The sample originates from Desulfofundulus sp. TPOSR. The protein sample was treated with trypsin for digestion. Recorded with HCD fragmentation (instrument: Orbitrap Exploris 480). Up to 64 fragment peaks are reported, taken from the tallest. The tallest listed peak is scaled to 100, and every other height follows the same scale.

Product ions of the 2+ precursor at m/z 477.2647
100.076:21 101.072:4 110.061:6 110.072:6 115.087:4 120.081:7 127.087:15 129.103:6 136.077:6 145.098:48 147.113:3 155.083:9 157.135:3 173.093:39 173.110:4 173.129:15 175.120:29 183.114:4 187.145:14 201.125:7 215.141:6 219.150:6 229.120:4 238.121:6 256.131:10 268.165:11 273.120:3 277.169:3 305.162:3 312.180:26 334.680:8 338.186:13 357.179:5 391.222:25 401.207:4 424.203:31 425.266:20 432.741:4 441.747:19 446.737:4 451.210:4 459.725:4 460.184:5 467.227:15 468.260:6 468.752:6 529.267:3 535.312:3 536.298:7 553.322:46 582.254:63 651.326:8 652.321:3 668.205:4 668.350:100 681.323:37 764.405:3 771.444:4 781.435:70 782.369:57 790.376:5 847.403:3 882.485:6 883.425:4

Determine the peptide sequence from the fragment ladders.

The precursor at m/z 477.2647 with charge 2+ has a neutral mass of 952.515 Da.

Beginning at water plus a proton (19.018), read the y ions from the C-terminus:
y1 175.120: +156.102 = R
y2 312.180: +137.060 = H
y3 425.266: +113.086 = L/I
y4 553.322: +128.056 = Q
y5 668.350: +115.028 = D
y6 781.435: +113.085 = L/I
y7 882.485: +101.050 = T
Remainder from the last y ion to MH+: 71.04 = A

b ladder, read from the N-terminal end, beginning with a proton (1.007):
b2 173.093: +172.086 = a gap that may be A + T (this step gives no order)
b4 401.207: +228.114 = a gap that may be D + L/I, or E + V (this step gives no order)
b5 529.267: +128.060 = Q
Subtract the last b ion from the whole peptide (MH+, less water): 406.24 = a stretch of undetermined residues

ATLDQIHR matches; calculated mass 952.509 Da. The ladders do not distinguish L from I.

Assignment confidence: near certain
Marked peaks:
- 101.07: imm. Q
- 110.07: imm. H
- 145.10: a2
- 155.08: b2-18
- 173.09: b2
- 175.12: y1
- 187.15: internal TL-28
- 201.13: internal LD-28
- 215.14: internal TL
- 229.12: internal LD
- 268.17: b3-18
- 277.17: y4(2+)
- 312.18: y2
- 334.68: y5(2+)
- 357.18: internal LDQ
- 391.22: y6(2+)
- 401.21: b4
- 425.27: y3
- 432.74: y7-18(2+)
- 441.75: y7(2+)
- 468.26: precursor-18(2+)
- 468.75: precursor-17(2+)
- 529.27: b5
- 535.31: y4-18
- 536.30: y4-17
- 553.32: y4
- 651.33: y5-17
- 668.35: y5
- 764.41: y6-17
- 781.44: y6
- 882.49: y7